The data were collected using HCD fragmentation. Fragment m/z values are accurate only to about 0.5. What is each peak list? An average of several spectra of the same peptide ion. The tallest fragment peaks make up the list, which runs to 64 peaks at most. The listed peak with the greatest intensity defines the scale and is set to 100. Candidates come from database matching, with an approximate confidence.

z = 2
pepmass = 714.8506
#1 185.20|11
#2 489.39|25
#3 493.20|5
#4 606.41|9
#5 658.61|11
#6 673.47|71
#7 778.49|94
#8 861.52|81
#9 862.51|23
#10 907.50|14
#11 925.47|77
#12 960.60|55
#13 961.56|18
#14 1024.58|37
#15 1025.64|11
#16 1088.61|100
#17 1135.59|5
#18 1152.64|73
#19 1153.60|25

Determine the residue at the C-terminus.
Arginine [R].

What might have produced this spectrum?
LYGAVM[Oxidation]SW[Oxidation]NVTR
Confidence: almost certain, 99%

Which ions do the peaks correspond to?
y4+ (489.39), y11++ (658.61), y5-H2O+ (673.47), y6+ (778.49), y7-H2O+ (907.50), y7+ (925.47), y8+ (1024.58), y8+ M+1 (1025.64), y10+ (1152.64)

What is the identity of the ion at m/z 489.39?
You are looking at y4+ at m/z 489.39, which corresponds to the last 4 residues (NVTR), charge 1+.